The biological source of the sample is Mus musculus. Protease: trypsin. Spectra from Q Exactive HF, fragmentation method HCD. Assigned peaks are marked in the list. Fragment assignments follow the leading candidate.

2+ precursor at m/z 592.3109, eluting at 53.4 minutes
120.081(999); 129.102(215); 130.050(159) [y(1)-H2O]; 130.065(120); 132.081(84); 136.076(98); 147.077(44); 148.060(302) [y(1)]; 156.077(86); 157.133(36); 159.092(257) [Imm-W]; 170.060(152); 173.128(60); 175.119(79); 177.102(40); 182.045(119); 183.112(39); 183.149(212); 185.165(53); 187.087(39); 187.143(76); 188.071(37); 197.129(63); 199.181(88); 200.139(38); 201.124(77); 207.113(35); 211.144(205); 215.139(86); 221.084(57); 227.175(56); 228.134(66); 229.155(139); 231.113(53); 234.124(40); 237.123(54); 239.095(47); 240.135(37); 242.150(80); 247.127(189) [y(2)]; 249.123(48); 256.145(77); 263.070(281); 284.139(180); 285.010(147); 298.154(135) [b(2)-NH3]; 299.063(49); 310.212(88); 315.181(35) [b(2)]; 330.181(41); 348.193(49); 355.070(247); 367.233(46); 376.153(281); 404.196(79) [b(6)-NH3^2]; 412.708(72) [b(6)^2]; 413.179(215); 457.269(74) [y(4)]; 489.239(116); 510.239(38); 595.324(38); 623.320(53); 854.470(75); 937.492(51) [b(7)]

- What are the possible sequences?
  WKPWEPLVE
Certainty: near certain, 99%
Close rivals: n/a

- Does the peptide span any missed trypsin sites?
  No missed sites.

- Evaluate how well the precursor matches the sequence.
  The computed m/z is 592.3109; the error is therefore -0.1 ppm.

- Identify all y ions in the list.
  y1, y2 and y4.